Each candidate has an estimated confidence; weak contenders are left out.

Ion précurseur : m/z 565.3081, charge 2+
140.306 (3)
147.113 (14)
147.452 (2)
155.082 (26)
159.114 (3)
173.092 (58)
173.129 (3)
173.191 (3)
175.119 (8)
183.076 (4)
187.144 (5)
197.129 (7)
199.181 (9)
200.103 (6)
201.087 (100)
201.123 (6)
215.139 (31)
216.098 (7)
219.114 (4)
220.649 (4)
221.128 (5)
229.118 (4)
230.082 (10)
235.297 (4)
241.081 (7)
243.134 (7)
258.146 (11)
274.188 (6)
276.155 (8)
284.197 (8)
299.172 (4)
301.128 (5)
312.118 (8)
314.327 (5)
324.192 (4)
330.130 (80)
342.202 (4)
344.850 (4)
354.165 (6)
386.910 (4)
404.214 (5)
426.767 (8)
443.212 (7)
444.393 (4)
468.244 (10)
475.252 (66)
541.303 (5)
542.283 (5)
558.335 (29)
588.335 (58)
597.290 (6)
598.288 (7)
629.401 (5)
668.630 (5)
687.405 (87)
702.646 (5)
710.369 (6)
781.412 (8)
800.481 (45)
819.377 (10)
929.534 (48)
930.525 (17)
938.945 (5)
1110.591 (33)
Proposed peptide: AEEIVLAQEK [99%]
Elemental formula: C49H84N12O18 | Theoretical neutral mass: 1128.6027 Da | Intensity explained: 68% | From protein: Transformation/transcription domain-associated protein (Trrap, A0A1D5RLL4) | Species: Mus musculus | Order not shown by the fragments: A1-E2
Fragment matches:
140.306 (3) <?>
147.113 (14) <y1+>
147.452 (2) <?>
155.082 (26) <?>
159.114 (3) <?>
173.092 (58) <a2+>
173.129 (3) <?>
173.191 (3) <?>
175.119 (8) <?>
183.076 (4) <b2-H2O+>
187.144 (5) <?>
197.129 (7) <?>
199.181 (9) <?>
200.103 (6) <int AQ>
201.087 (100) <b2+>
201.123 (6) <?>
215.139 (31) <int EI-CO>
216.098 (7) <?>
219.114 (4) <?>
220.649 (4) <?>
221.128 (5) <?>
229.118 (4) <?>
230.082 (10) <?>
235.297 (4) <?>
241.081 (7) <?>
243.134 (7) <int EI>
258.146 (11) <y2-H2O+>
274.188 (6) <?>
276.155 (8) <y2+>
284.197 (8) <int VLA>
299.172 (4) <?>
301.128 (5) <?>
312.118 (8) <b3-H2O+>
314.327 (5) <?>
324.192 (4) <int EIV-H2O>
330.130 (80) <b3+>
342.202 (4) <int EIV>
344.850 (4) <?>
354.165 (6) <?>
386.910 (4) <?>
404.214 (5) <y3+>
426.767 (8) <?>
443.212 (7) <b4+>
444.393 (4) <?>
468.244 (10) <?>
475.252 (66) <y4+>
541.303 (5) <?>
542.283 (5) <b5+>
558.335 (29) <?>
588.335 (58) <y5+>
597.290 (6) <?>
598.288 (7) <?>
629.401 (5) <?>
668.630 (5) <?>
687.405 (87) <y6+>
702.646 (5) <?>
710.369 (6) <?>
781.412 (8) <?>
800.481 (45) <y7+>
819.377 (10) <?>
929.534 (48) <y8+>
930.525 (17) <?>
938.945 (5) <?>
1110.591 (33) <?>

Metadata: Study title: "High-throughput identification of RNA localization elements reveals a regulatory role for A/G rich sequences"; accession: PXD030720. The specimen is from Mus musculus. Recorded for this sample: material: RNA pull-down eluate from differentiated neuronal cell lysate; extract: desthiobiotinylated RNA affinity purification. Cleavage enzyme: trypsin. The experiment used Q Exactive HF as its mass spectrometer. These are deconvoluted peaks, so an ion of higher charge, the precursor included, can appear at its 1+ m/z.